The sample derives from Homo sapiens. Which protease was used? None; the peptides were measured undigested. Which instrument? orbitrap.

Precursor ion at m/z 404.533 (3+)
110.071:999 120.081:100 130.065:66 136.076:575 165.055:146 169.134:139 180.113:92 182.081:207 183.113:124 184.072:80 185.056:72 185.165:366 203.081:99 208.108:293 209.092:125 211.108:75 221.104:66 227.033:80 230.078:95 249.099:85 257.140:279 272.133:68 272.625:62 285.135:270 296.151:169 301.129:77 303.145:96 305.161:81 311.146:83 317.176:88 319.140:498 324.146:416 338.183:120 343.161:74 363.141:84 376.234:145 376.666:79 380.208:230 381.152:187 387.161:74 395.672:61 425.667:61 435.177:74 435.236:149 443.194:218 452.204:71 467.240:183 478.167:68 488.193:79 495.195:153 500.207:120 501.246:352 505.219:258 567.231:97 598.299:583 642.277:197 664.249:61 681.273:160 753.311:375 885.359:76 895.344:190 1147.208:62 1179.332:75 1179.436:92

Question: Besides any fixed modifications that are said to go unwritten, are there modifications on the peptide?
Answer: Nope.

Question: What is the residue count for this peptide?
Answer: 9 residues.

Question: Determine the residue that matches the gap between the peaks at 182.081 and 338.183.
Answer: The step is 156.102; arginine (R) has residue mass 156.101 and matches it.

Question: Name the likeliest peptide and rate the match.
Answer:
1. HFISEPYRY | 99%

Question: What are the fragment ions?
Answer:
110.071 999 immonium H
120.081 100 immonium F
130.065 66 ?
136.076 575 immonium Y
165.055 146 ?
169.134 139 ?
180.113 92 ?
182.081 207 y1
183.113 124 ?
184.072 80 ?
185.056 72 ?
185.165 366 ?
203.081 99 ?
208.108 293 ?
209.092 125 ?
211.108 75 ?
221.104 66 ?
227.033 80 ?
230.078 95 ?
249.099 85 ?
257.140 279 a2
272.133 68 ?
272.625 62 ?
285.135 270 b2
296.151 169 ?
301.129 77 ?
303.145 96 ?
305.161 81 ?
311.146 83 ?
317.176 88 ?
319.140 498 ?
324.146 416 ?
338.183 120 y2
343.161 74 ?
363.141 84 ?
376.234 145 ?
376.666 79 ?
380.208 230 b3-H2O
381.152 187 ?
387.161 74 ?
395.672 61 ?
425.667 61 ?
435.177 74 ?
435.236 149 ?
443.194 218 ?
452.204 71 ?
467.240 183 b4-H2O
478.167 68 ?
488.193 79 ?
495.195 153 ?
500.207 120 ?
501.246 352 y3
505.219 258 ?
567.231 97 ?
598.299 583 y4
642.277 197 ?
664.249 61 ?
681.273 160 ?
753.311 375 ?
885.359 76 ?
895.344 190 ?
1147.208 62 ?
1179.332 75 ?
1179.436 92 ?

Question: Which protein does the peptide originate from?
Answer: Solute carrier organic anion transporter family member 2B1 (SLCO2B1, O94956), residues 136 to 144.

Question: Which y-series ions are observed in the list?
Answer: y1, y2, y3 and y4.

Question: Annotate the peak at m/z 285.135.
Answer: m/z 285.135 represents b2, namely the first 2 residues (HF), charge 1+.

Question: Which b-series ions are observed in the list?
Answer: b2.